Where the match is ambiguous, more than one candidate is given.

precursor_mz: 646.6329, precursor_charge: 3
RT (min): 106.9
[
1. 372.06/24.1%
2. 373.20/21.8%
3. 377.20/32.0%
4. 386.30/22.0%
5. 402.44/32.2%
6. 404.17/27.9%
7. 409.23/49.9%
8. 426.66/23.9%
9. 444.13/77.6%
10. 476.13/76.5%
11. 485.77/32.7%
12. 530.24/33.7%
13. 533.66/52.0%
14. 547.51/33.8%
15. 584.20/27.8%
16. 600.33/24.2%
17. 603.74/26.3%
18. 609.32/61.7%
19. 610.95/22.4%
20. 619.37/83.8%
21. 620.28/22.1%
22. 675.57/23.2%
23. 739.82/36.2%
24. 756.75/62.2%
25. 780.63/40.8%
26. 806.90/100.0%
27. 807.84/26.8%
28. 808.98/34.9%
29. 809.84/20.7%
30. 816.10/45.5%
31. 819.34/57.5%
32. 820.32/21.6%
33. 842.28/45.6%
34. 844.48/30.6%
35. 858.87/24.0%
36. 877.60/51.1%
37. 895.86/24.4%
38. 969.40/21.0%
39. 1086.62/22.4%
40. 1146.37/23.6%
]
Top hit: (+27.99)-LLATLC(+57.02)SAEVC(+57.02)QC(+57.02)AEGK
Certainty: high, 85%
PTMs: formylation on the N-terminus, carbamidomethylation on C6, carbamidomethylation on C11 and carbamidomethylation on C13 | Chemical formula: C78H132N22O29S3 | Error: +3.9 ppm | Explained intensity: 33% | Bond coverage: 6 of 16 | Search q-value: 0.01 | Order not shown by the fragments: L1-L2, L5-E9, C11-C13, A14-K17
Fragment annotation: 386.30 is y4-H2O | 404.17 is y4 | 409.23 is b4-H2O | 426.66 is y7++ | 476.13 is y8++ | 610.95 is y11-H2O++ | 756.75 is y13++ | 806.90 is y14++ | 842.28 is y15++ | 858.87 is b15-H2O++ | 969.40 is b9-H2O | 1086.62 is b10

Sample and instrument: The sample was prepared from Homo sapiens. Proteolysis was carried out with trypsin. The measurements used LTQ Orbitrap Elite as the mass spectrometer and CID for fragmentation. Fragment masses are of low resolution, good to about 0.5 m/z.